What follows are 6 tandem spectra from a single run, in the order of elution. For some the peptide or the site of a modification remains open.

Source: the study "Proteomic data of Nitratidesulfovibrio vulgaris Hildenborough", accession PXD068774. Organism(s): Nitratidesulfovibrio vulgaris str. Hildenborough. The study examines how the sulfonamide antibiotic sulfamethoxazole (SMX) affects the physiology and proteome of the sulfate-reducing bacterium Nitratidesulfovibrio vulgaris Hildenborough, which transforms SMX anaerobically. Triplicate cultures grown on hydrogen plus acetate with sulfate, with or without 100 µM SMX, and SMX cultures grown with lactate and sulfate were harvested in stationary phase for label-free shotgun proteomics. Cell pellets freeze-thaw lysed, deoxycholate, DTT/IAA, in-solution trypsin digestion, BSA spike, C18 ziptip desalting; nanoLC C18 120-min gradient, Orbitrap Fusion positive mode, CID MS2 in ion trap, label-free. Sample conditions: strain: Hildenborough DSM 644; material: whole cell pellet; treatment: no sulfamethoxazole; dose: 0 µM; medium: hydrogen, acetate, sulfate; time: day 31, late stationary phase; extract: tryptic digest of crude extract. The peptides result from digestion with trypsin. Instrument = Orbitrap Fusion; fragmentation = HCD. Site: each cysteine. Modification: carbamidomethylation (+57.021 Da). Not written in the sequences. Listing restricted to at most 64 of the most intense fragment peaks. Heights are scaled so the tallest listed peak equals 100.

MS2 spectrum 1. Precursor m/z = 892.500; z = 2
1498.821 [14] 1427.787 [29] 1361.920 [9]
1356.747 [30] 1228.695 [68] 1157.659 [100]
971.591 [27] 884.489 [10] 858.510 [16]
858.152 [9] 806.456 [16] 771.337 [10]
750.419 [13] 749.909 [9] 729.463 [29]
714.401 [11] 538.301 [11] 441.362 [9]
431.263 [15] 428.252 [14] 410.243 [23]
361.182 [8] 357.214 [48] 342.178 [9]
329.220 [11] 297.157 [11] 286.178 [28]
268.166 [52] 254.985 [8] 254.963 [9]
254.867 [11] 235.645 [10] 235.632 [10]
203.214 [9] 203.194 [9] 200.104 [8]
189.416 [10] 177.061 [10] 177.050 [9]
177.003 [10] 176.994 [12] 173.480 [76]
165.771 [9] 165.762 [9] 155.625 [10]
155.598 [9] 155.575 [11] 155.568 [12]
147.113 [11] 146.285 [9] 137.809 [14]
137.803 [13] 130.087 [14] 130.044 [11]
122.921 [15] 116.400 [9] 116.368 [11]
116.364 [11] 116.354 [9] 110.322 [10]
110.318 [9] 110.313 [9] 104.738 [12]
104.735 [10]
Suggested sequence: ATIAAQAGEIEGLKGQVK
ID confidence: 99%
Mods: none; Share of listed intensity explained: 55%; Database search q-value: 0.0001
Assigned peaks:
147.113 → y(1)
431.263 → y(4)
729.463 → y(7)
858.510 → y(8)
971.591 → y(9)
1157.659 → y(11)
1228.695 → y(12)
1356.747 → y(13)
1427.787 → y(14)
714.401 → y(14)^2
1498.821 → y(15)
749.909 → y(15)^2
806.456 → y(16)^2
286.178 → b(3)
357.214 → b(4)
428.252 → b(5)
130.087 → y(1)-NH3
268.166 → b(3)-H2O
410.243 → b(5)-H2O
538.301 → b(6)-H2O
329.220 → a(4)
200.104 → int. AQ
342.178 → int. AAQA

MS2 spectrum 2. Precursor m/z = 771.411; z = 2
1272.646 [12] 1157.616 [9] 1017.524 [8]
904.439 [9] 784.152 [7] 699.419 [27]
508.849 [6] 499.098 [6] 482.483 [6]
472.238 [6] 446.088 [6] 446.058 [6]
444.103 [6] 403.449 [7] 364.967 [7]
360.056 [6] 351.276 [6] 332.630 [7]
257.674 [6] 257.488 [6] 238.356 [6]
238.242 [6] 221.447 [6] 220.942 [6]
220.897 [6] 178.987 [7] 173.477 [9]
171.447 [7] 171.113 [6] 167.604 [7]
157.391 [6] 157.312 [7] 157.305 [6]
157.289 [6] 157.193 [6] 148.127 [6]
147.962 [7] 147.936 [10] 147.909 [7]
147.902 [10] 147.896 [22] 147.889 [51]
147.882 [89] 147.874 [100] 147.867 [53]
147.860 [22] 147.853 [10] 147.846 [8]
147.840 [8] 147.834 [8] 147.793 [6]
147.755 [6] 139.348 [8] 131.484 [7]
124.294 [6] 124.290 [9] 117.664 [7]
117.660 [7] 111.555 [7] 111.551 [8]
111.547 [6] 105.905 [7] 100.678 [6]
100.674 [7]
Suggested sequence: GIVDTEDLPLNISR
ID confidence: 90%
Mods: none; Share of listed intensity explained: 7%; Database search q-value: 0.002
Assigned peaks:
699.419 → y(6)
1157.616 → y(10)
1272.646 → y(11)
171.113 → b(2)

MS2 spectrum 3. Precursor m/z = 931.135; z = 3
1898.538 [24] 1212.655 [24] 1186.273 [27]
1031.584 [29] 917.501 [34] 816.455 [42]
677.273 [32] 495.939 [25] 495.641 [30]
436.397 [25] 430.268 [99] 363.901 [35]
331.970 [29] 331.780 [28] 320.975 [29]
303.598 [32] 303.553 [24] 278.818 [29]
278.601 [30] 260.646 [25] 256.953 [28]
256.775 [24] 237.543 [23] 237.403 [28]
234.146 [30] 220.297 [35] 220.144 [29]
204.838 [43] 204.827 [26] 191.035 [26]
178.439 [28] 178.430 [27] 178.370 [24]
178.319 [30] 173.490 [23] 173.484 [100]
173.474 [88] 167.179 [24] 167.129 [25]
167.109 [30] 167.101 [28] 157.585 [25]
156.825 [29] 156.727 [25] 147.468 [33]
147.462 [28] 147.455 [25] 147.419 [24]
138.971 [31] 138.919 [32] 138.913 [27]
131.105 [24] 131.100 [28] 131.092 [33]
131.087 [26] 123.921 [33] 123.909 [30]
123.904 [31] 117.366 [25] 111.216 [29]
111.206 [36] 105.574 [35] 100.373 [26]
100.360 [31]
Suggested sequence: IPVDGTVVSGTSSVDESMLTGESLPVSK
ID confidence: 60%
Alternative assignments: none of these, probability 40%
Assigned peaks:
234.146 → y(2)
167.109 → y(3)^2
430.268 → y(4)
816.455 → y(8)
917.501 → y(9)

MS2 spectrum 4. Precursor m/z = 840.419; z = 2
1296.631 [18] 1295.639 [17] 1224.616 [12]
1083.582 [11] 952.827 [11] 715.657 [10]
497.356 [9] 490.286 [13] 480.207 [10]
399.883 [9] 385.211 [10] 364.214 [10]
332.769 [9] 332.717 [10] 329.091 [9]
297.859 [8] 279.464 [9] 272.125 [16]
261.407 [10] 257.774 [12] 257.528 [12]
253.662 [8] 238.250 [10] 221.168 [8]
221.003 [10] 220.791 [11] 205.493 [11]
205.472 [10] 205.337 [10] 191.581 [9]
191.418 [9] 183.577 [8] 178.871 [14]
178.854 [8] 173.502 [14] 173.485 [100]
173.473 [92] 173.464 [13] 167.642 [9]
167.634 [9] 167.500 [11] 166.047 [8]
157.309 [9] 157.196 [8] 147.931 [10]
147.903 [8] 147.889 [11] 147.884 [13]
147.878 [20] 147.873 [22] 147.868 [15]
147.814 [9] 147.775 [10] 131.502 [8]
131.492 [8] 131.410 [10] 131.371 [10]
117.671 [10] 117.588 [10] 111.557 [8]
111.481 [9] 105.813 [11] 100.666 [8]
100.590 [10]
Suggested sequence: DGVIADFEITEAMLR
ID confidence: 90%
Mods: none; Share of listed intensity explained: 10%; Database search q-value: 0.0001
Assigned peaks:
490.286 → y(4)
1224.616 → y(10)
1295.639 → y(11)
272.125 → b(3)
385.211 → b(4)
1296.631 → y(11)+i

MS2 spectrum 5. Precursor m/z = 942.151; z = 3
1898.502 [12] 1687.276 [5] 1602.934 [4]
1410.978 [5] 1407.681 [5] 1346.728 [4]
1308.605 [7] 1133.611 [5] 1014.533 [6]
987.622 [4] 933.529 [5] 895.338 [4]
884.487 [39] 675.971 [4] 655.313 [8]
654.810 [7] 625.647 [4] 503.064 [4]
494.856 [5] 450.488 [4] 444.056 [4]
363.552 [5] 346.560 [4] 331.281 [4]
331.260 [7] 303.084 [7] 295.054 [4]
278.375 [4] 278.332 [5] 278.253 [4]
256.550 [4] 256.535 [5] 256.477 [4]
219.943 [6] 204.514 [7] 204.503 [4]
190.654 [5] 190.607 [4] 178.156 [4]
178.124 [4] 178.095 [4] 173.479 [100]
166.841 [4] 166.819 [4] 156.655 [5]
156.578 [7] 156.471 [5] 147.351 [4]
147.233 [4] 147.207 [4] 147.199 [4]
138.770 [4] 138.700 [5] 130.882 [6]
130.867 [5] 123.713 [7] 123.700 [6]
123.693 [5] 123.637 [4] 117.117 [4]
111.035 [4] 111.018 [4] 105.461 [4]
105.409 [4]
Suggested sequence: VTADLAEGHDALDVLTATFPAGTVSGAPK
ID confidence: 60%
Alternative assignments: none of these, probability 40%
Assigned peaks:
884.487 → y(10)
1308.605 → b(13)
654.810 → b(13)^2
1407.681 → b(14)
1014.533 → y(11)-NH3
655.313 → b(13)^2+i

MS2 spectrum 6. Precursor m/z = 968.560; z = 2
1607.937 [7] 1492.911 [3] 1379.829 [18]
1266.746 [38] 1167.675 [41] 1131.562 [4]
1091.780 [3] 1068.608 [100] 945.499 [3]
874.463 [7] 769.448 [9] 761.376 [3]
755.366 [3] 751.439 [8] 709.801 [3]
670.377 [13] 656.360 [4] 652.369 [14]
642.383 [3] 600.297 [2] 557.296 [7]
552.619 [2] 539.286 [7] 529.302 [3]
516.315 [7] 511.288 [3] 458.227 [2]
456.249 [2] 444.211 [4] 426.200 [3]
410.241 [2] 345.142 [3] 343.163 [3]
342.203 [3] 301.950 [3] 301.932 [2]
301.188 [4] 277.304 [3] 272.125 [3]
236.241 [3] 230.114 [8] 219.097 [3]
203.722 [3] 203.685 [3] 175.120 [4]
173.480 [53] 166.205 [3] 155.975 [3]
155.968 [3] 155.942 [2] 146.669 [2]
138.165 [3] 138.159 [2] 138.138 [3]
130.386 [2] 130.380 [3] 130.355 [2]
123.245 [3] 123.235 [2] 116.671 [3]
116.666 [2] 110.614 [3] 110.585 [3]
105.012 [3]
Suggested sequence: TAGVDLLVVPQVIDLVER
ID confidence: 99%
Mods: none; Share of listed intensity explained: 65%; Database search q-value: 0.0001
Assigned peaks:
175.120 → y(1)
516.315 → y(4)
1068.608 → y(9)
1167.675 → y(10)
1266.746 → y(11)
1379.829 → y(12)
1492.911 → y(13)
1607.937 → y(14)
230.114 → b(3)
444.211 → b(5)
557.296 → b(6)
670.377 → b(7)
769.448 → b(8)
426.200 → b(5)-H2O
539.286 → b(6)-H2O
652.369 → b(7)-H2O
751.439 → b(8)-H2O
529.302 → a(6)
642.383 → a(7)
272.125 → int. GVD
342.203 → int. DLL
343.163 → int. AGVD
456.249 → int. QVID